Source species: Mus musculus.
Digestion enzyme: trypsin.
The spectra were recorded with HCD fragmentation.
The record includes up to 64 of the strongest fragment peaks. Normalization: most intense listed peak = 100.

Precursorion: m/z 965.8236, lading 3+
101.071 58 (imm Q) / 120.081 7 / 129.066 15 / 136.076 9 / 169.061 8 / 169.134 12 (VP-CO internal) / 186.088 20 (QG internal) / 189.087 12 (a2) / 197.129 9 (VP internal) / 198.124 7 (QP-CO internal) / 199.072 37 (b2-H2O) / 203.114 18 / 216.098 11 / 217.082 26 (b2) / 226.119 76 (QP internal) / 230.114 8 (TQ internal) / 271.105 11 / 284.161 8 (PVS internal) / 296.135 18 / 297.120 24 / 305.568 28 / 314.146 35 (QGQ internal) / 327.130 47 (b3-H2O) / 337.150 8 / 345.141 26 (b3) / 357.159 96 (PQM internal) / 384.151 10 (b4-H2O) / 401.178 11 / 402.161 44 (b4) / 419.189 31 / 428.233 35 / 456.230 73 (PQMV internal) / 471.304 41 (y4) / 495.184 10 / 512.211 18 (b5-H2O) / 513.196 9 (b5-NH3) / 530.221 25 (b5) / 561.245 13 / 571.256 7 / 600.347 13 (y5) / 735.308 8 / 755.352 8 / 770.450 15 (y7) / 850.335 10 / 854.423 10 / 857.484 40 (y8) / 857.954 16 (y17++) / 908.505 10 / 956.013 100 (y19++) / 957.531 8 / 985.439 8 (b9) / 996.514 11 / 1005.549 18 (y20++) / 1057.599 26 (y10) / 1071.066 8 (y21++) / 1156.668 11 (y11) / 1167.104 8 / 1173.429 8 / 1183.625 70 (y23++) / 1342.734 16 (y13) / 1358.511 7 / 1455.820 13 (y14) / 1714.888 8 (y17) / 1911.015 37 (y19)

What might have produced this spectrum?
DTQGQPQMVPVSGDLGEVTVSGLEPARK, 99%

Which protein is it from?
Tenascin XB (Tnxb, A0A5F8MPH8), residues 3414 to 3441; the same sequence is also encoded elsewhere (other genes: 1).

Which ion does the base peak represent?
m/z 956.013: y19++, the last 19 residues (PVSGDLGEVTVSGLEPARK), charge 2+.

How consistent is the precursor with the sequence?
theoretical_mz=965.8221; error=+1.6 ppm.

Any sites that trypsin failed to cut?
Yes; the enzyme missed 1, after R27.